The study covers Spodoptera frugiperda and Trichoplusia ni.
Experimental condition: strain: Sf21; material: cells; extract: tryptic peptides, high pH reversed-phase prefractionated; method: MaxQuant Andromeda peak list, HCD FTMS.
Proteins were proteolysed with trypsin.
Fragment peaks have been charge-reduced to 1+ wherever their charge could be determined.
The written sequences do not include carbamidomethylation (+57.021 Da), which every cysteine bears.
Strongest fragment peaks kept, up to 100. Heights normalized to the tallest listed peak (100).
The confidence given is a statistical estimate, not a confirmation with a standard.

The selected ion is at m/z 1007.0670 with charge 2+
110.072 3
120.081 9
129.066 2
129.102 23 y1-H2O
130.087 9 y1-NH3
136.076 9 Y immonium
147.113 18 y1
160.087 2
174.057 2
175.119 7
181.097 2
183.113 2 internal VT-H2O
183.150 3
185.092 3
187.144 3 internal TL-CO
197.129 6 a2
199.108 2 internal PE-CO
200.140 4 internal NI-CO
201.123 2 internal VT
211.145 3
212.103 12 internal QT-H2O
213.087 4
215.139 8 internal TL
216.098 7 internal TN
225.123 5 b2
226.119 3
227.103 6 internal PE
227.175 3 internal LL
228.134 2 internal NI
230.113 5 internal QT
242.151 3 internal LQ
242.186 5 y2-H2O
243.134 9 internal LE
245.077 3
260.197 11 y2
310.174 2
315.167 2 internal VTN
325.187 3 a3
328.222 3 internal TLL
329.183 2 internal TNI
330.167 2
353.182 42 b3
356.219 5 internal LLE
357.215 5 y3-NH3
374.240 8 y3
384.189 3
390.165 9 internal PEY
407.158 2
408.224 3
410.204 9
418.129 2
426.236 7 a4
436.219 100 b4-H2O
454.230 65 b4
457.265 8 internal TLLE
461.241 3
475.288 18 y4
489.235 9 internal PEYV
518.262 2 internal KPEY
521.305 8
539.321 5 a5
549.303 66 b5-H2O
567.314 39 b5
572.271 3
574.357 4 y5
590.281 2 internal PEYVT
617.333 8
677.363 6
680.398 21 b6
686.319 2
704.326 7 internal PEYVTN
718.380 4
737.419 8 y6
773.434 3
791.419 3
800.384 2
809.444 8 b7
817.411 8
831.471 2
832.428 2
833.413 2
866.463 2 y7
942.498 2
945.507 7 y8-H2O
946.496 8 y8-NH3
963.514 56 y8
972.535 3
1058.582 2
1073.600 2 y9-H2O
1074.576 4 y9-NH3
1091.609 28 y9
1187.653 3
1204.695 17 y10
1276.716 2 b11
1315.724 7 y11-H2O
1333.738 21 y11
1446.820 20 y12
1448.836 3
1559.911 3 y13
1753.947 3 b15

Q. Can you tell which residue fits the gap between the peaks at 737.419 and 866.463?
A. A difference of 129.044 is observed; it matches glutamate (E), residue mass 129.043.

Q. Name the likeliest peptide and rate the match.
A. [Gln->pyro-Glu]-QLQTLLEIKPEYVTNIK, confident

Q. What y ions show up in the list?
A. y1, y2, y3, y4, y5, y6, y7, y8, y9, y10, y11, y12 and y13.

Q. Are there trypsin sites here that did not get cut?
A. Missed sites: 0.

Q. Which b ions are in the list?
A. b2, b3, b4, b5, b6, b7, b11 and b15.